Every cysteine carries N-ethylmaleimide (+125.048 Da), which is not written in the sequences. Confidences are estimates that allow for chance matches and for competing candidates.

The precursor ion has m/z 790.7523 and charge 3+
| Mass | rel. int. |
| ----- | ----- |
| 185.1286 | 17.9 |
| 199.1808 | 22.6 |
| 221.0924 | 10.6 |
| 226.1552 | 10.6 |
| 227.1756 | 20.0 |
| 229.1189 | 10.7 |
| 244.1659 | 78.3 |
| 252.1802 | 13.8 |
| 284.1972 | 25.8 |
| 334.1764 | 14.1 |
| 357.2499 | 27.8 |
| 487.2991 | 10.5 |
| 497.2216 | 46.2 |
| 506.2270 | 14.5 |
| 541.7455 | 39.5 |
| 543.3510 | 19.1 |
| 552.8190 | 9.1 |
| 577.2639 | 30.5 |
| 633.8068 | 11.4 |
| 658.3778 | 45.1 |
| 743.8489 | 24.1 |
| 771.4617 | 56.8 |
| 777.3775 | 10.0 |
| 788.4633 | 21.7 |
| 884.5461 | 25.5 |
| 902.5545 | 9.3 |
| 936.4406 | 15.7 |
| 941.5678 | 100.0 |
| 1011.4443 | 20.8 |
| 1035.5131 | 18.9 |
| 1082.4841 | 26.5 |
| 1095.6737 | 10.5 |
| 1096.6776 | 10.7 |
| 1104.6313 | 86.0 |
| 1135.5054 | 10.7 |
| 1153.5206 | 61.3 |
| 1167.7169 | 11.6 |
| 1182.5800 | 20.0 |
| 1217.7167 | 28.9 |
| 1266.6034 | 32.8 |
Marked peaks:
  185.1286 internal AI
  199.1808 a2
  221.0924 internal YG
  226.1552 y2-H2O
  227.1756 b2
  229.1189 internal ID
  244.1659 y2
  284.1972 b3
  334.1764 internal IYG
  357.2499 y3
  543.3510 y5
  552.8190 y10++
  658.3778 y6
  771.4617 y7
  777.3775 b7
  884.5461 y8
  941.5678 y9
  1011.4443 b9
  1035.5131 y19-NH3++
  1082.4841 b10
  1104.6313 y10
  1135.5054 b11-H2O
  1153.5206 b11
  1217.7167 y11
  1266.6034 b12
Peptide: ILGQSDYSM[+15.9949]AAIYGLIDSVLPK
Probability: 0.99
Mods: oxidation on M9 | Molecular formula: C107H172N24O34S | Mass error: +6.8 ppm | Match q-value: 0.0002 | Species: Drosophila melanogaster | Precursor neutral mass: 2369.235 Da | Residues the ladder does not order: Q4-Y7, S8-M9, S18-V19, P21-K22

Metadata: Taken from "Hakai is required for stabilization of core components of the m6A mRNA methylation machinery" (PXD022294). The analysed material came from Drosophila melanogaster. Sample details: strain: S2R+; material: cells; silac mix: Hakai knockdown (heavy) vs lacZ control knockdown (light), forward. Protein cleavage by trypsin. Instrument: Q Exactive Plus, HCD.